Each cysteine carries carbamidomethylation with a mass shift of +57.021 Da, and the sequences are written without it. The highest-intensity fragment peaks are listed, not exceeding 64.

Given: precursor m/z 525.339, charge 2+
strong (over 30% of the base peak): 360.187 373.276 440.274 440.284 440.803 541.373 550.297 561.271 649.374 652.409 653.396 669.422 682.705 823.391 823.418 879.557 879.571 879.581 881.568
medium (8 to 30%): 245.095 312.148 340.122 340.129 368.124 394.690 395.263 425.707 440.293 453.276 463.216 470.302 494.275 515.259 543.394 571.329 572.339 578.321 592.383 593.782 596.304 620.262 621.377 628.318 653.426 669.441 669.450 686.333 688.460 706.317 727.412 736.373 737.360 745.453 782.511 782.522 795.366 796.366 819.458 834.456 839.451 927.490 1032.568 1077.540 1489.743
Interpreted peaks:
y3 +IIK: 373.276
y5 +PA: 541.373
y6 +Q: 669.422
y7 +L: 782.511
y8 +P: 879.571
y8(2+): 440.284
y6-NH3: 652.409
internal PAII: 395.263
Best match: AVPLQPAIIK
Reliability: 99%
Not ruled out: -
PTMs: none | Formula: C50H88N12O12 | Bond coverage: 5 of 9 | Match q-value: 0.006 | From protein: 4Fe-4S ferredoxin-type domain-containing protein (NEF87_003526, A0ABY6HV20) | Order taken from the database: A1-V2, P6-A7, I8-K10

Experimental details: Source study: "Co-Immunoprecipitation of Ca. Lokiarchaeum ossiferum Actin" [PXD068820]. Organism of origin: Candidatus Lokiarchaeum ossiferum. Conditions of this sample: material: formaldehyde-crosslinked cell lysate; treatment: anti-Lokiactin antibody pull-down; extract: immunoprecipitation, on-bead digest. For digestion, trypsin was used. The spectra were recorded on timsTOF HT.